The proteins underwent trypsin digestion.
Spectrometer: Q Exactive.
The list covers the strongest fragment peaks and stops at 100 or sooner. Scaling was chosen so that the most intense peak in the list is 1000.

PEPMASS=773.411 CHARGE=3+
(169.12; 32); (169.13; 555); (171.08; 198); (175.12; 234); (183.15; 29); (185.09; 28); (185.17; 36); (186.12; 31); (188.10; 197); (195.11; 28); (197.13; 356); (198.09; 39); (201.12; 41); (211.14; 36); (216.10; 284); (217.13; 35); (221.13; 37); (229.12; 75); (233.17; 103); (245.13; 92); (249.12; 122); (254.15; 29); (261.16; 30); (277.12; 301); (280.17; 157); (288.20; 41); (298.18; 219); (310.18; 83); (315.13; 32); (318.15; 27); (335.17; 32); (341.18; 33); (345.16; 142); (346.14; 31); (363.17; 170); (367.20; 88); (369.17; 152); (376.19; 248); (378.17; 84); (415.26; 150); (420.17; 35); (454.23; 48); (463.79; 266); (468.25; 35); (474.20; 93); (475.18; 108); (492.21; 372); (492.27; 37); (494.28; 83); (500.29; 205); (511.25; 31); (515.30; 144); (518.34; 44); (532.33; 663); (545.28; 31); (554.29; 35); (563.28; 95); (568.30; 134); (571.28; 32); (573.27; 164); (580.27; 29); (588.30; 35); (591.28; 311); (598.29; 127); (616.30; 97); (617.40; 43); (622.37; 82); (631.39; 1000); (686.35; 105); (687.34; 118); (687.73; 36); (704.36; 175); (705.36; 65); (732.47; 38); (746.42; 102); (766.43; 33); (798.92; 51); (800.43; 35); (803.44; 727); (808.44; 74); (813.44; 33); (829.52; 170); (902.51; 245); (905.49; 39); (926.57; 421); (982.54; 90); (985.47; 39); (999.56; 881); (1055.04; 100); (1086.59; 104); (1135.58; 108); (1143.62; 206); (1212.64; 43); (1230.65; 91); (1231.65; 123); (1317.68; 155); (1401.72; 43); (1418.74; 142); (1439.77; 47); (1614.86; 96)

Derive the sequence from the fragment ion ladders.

For precursor m/z 773.411 and charge 3+: neutral mass 2317.211 Da.

The y series is read from the C-terminus and starts from water plus a proton (19.018):
y1 175.12: +156.10 = R
y2 288.20: +113.08 = L/I
y4 532.33: +244.13 = perhaps F + P, or L/I + M (order unknown)
y5 631.39: +99.06 = V
y6 746.42: +115.03 = D
y7 803.44: +57.02 = G
y8 902.51: +99.07 = V
y9 999.56: +97.05 = P
y10 1086.59: +87.03 = S
y11 1143.62: +57.03 = G
y12 1230.65: +87.03 = S
y13 1317.68: +87.03 = S
y14 1418.74: +101.06 = T
y16 1614.86: +196.12 = perhaps P + V (order unknown)
What is left from the last y ion to MH+: 703.36 = a stretch that the mass alone does not identify

b ladder as read from the N-terminus, with a proton (1.007) as the base:
b2 216.10: +215.09 = perhaps N + T, or Q + S (order unknown)
b3 363.17: +147.07 = F
b4 492.21: +129.04 = E
b5 591.28: +99.07 = V
b6 704.36: +113.08 = L/I

So far the sequence reads <gap 215.09>FEVL<gap 196.12>TSSGSPVGDV<gap 244.13>LR, with masses in place of the unread parts. L stands for leucine or isoleucine, which have the same mass.

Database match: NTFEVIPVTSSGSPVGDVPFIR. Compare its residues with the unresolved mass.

- NT: calculated 215.091, observed 215.09
- PV: calculated 196.121, observed 196.12
- PF: calculated 244.121, observed 244.13
The peptide's calculated mass is 2317.195 Da.

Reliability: 0.99
Ion assignments:
169.13	PV-CO internal
175.12	y1
183.15	IP-CO internal
185.09	SP internal
188.10	a2
197.13	PV internal
198.09	b2-H2O
201.12	VT internal
211.14	IP internal
216.10	b2
217.13	PF-CO internal
221.13	TF-CO internal
229.12	EV internal
233.17	FI-CO internal
245.13	PF internal
249.12	TF internal
254.15	PVG internal
261.16	FI internal
277.12	FE internal
280.17	PVT-H2O internal
288.20	y2
298.18	PVT internal
335.17	a3
341.18	GSPV internal
345.16	b3-H2O
346.14	b3-NH3
363.17	b3
369.17	PVGD internal
376.19	FEV internal
378.17	TFE internal
468.25	PVGDV internal
474.20	b4-H2O
475.18	b4-NH3
492.21	b4
500.29	y9++
515.30	y4-NH3
532.33	y4
563.28	a5
573.27	b5-H2O
591.28	b5
631.39	y5
686.35	b6-H2O
687.34	b6-NH3
704.36	b6
746.42	y6
798.92	y16-H2O++
803.44	y7
902.51	y8
905.49	y18-NH3++
982.54	y9-NH3
999.56	y9
1086.59	y10
1143.62	y11
1212.64	y12-H2O
1230.65	y12
1231.65	y12 isotope
1317.68	y13
1418.74	y14
1614.86	y16